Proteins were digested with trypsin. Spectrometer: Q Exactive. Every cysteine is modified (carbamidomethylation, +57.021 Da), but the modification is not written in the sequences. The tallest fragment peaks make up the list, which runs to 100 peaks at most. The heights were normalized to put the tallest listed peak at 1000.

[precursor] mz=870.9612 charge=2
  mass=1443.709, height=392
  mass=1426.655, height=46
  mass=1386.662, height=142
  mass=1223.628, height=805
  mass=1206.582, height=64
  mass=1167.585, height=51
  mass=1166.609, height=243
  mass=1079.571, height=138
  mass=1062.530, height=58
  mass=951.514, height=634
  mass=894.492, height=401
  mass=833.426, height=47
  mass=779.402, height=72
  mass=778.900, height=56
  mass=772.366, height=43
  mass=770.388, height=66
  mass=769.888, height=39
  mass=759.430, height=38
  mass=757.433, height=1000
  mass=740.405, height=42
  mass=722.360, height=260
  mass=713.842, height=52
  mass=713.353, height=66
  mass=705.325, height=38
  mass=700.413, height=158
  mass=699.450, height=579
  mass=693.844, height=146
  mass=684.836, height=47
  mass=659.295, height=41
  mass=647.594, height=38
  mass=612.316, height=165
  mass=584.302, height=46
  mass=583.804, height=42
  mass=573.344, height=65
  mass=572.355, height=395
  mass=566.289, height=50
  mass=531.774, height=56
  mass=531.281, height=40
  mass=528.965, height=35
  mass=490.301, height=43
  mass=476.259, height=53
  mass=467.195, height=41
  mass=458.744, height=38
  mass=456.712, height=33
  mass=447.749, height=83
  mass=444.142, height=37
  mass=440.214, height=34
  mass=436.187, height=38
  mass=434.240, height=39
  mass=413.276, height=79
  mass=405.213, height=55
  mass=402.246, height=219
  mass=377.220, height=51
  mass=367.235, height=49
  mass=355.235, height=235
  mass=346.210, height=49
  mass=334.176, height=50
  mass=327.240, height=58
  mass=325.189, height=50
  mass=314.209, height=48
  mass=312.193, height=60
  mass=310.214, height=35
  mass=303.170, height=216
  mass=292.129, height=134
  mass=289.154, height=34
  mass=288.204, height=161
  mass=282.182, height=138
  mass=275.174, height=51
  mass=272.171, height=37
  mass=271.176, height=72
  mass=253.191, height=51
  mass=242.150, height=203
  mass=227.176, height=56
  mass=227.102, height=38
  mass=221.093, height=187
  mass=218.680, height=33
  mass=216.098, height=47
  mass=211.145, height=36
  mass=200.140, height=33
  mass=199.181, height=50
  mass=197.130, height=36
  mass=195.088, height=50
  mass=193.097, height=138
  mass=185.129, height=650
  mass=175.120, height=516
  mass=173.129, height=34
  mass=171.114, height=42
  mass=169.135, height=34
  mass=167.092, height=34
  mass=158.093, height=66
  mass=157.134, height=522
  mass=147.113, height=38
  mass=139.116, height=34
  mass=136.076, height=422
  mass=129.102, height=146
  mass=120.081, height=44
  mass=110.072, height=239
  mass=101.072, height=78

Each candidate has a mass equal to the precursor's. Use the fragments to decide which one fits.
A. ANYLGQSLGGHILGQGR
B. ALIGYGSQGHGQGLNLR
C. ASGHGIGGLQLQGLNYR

Pick B, ALIGYGSQGHGQGLNLR. Matched b and y ions by option: 3 for A, 21 for B and 2 for C.

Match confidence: 99%
What each peak is:
101.072 immonium Q
110.072 immonium H
136.076 immonium Y
157.134 a2
158.093 y1-NH3
167.092 internal GH-CO
171.114 internal IG
175.120 y1
185.129 b2
193.097 internal GY-CO
195.088 internal GH
199.181 internal LI-CO
216.098 internal SQ
221.093 internal GY
227.176 internal LI
271.176 y2-NH3
288.204 y2
327.240 a4
334.176 internal IGY
355.235 b4
402.246 y3
436.187 internal YGSQ
447.749 y8²⁺
476.259 y9²⁺
531.774 y10-NH3²⁺
572.355 y5
583.804 y11²⁺
584.302 y11²⁺ isotope
612.316 y12²⁺
684.836 y13-H2O²⁺
693.844 y13²⁺
700.413 y6
713.353 y14-H2O²⁺
713.842 y14-NH3²⁺
722.360 y14²⁺
740.405 y7-NH3
757.433 y7
769.888 y15-H2O²⁺
770.388 y15-NH3²⁺
778.900 y15²⁺
779.402 y15²⁺ isotope
894.492 y8
951.514 y9
1079.571 y10
1166.609 y11
1223.628 y12
1443.709 y14